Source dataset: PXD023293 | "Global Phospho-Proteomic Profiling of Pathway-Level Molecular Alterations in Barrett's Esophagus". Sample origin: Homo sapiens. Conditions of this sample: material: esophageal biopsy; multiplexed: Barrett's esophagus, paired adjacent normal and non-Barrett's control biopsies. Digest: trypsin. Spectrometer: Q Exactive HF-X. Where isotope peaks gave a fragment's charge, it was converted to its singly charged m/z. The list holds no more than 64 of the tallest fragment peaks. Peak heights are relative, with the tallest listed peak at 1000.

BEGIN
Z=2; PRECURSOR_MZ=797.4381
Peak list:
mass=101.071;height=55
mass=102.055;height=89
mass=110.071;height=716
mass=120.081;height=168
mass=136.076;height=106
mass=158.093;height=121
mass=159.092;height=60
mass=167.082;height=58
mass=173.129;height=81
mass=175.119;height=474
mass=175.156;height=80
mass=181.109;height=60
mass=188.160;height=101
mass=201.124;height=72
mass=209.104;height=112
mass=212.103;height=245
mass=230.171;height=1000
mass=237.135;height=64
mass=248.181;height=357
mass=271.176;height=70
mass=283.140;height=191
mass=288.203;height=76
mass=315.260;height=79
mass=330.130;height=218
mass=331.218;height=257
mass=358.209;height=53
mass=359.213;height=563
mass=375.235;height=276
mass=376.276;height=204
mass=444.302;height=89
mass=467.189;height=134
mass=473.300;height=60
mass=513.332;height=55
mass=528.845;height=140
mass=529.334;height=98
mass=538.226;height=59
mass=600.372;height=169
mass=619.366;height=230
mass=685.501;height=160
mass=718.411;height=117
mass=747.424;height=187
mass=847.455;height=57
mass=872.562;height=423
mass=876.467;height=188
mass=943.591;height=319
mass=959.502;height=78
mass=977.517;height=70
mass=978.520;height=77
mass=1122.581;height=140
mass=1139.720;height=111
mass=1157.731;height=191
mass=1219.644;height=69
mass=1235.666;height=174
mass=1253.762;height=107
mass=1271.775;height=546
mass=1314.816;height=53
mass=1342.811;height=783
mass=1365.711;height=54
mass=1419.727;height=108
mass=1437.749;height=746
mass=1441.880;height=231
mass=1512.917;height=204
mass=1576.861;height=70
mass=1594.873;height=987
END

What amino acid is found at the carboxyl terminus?
That is arginine (R).

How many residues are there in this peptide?
Peptide length = 11 residues.

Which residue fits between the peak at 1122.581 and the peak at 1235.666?
Subtraction gives 113.085, which matches the residue mass of leucine or isoleucine (L/I) (113.084).

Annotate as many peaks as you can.
175.119 is y1+ | 288.203 is y2+ | 375.235 is y3+ | 718.411 is y6+ | 847.455 is y7+ | 1122.581 is y9+ | 1235.666 is y10+ | 359.213 is b1+ | 619.366 is b3+ | 747.424 is b4+ | 876.467 is b5+ | 977.517 is b6+ | 1219.644 is b8+ | 158.093 is y1-NH3+ | 271.176 is y2-NH3+ | 358.209 is y3-NH3+ | 959.502 is b6-H2O+ | 331.218 is a1+ | 444.302 is a2+ | 101.071 is imm. Q | 102.055 is imm. E | 120.081 is imm. F | 230.171 is whole tag | 978.520 is b6+ iso1

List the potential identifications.
[TMT6plex]-ELFQETLESLR, 99%

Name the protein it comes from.
Myosin-14 (MYH14, Q7Z406), residues 343 to 353.

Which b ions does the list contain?
b1, b3, b4, b5, b6 and b8.

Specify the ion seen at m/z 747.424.
The signal at m/z 747.424 is annotated b4+: the first 4 residues (ELFQ), charge 1+.

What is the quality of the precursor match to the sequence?
The theoretical value, m/z 797.4379, yields a relative error of +0.2 ppm.